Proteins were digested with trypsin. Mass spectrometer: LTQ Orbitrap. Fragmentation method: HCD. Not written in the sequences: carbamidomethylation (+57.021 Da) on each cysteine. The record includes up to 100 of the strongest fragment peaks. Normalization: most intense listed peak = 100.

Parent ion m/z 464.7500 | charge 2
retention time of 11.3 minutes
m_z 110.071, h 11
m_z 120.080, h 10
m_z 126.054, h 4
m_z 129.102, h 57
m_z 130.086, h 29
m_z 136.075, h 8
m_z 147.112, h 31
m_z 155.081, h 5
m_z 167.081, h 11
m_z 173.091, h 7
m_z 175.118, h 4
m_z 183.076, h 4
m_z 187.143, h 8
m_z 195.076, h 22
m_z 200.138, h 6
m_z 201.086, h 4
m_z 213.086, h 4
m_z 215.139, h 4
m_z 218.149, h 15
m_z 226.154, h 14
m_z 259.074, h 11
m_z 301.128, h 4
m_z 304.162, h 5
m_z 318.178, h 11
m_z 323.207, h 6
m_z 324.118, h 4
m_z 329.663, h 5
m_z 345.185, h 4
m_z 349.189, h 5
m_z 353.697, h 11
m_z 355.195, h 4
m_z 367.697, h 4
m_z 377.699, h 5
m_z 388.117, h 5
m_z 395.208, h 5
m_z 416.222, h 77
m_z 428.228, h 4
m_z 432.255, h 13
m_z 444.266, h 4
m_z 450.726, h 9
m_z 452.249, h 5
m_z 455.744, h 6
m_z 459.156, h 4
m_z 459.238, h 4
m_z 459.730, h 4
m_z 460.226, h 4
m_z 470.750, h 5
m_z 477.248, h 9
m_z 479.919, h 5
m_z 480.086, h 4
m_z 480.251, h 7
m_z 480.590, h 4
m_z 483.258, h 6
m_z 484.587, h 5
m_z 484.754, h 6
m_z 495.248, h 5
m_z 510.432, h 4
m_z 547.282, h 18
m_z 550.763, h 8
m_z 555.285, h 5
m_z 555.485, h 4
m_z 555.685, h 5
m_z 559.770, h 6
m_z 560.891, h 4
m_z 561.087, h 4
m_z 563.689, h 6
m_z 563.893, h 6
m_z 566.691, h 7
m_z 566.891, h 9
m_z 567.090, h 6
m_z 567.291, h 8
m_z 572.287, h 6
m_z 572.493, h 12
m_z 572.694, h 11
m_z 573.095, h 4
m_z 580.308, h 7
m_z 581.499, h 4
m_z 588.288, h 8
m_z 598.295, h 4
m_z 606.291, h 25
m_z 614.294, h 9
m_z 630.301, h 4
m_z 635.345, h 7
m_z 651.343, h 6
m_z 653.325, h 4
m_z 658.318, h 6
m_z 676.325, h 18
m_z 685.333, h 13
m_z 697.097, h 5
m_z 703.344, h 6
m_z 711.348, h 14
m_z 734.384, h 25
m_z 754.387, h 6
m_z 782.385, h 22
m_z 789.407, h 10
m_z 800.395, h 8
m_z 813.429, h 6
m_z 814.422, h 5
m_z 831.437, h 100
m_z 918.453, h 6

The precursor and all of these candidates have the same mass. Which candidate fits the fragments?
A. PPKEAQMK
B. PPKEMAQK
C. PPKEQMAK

C

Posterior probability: 99%
Annotated peaks: 147.112 is y1, 218.149 is y2, 349.189 is y3, 477.248 is y4, 606.291 is y5, 734.384 is y6, 367.697 is y6²⁺, 831.437 is y7, 416.222 is y7²⁺, 323.207 is b3, 452.249 is b4, 580.308 is b5, 711.348 is b6, 782.385 is b7, 129.102 is y1-H2O, 130.086 is y1-NH3, 200.138 is y2-H2O, 459.238 is y4-H2O, 460.226 is y4-NH3, 813.429 is y7-H2O, 754.387 is a7, 455.744 is parent-H2O²⁺, 226.154 is int PK, 355.195 is int PKE, 483.258 is int PKEQ, 614.294 is int PKEQM, 685.333 is int PKEQMA